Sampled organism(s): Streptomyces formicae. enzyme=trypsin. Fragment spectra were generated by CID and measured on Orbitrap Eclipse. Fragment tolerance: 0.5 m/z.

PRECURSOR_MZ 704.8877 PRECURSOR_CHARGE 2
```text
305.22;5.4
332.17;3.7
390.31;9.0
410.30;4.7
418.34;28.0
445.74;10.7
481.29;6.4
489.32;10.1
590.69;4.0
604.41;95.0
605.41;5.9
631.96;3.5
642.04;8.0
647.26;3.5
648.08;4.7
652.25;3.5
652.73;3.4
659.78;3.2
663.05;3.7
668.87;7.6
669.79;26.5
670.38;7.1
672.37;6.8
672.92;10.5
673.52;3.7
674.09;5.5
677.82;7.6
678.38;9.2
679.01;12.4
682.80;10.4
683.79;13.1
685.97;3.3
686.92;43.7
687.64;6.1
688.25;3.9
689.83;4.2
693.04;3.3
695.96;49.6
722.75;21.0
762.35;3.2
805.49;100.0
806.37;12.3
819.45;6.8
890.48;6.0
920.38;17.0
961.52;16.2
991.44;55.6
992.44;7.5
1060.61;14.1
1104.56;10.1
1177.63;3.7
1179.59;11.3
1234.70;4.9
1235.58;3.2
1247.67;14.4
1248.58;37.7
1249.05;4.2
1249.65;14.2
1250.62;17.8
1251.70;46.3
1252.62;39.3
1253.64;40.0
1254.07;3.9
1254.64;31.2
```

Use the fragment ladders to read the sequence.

The precursor m/z of 704.8877 at charge 2+ translates to a neutral mass of 1407.761 Da.

y series (read from the C-terminus; start 19.018, water plus a proton):
y 805.49: +786.47 = an unassigned stretch
y 920.38: +114.89 = D
y 991.44: +71.06 = A
Subtract the last y ion from the whole peptide (MH+): 417.33 = L/I with the terminal +304.21

b series, N-terminal residue first, counted from a proton (1.007):
b1 418.34: +417.33 = L/I with the terminal +304.21
b2 489.32: +70.98 = A
b3 604.41: +115.09 = D
b5 762.35: +157.94 = maybe A + S, or G + T; order not shown
b6 819.45: +57.10 = G
b7 890.48: +71.03 = A
b8 961.52: +71.04 = A
b9 1060.61: +99.09 = V
b11 1234.70: +174.09 = a gap consistent with S + S
Difference between MH+ less water and the last b ion: 156.06 = R

From these steps alone: (tmtpro)-LAD<157.94>GAAV<174.09>R. L = Leu or Ile.

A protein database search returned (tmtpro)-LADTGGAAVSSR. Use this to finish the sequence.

TG accounts for the 157.94 gap (calc. 158.069).
SS accounts for the 174.09 gap (calc. 174.064).
Whole peptide: calculated 1407.764 Da, measured 1407.761.

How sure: very high
Interpreted peaks:
332.17 y3-NH3
390.31 a1
418.34 b1
489.32 b2
604.41 b3
605.41 b3 iso1
695.96 precursor-H2O^2
762.35 b5
805.49 y9
806.37 y9 iso1
819.45 b6
890.48 b7
920.38 y10
961.52 b8
991.44 y11
992.44 y11 iso1
1060.61 b9
1234.70 b11
1235.58 b11 iso1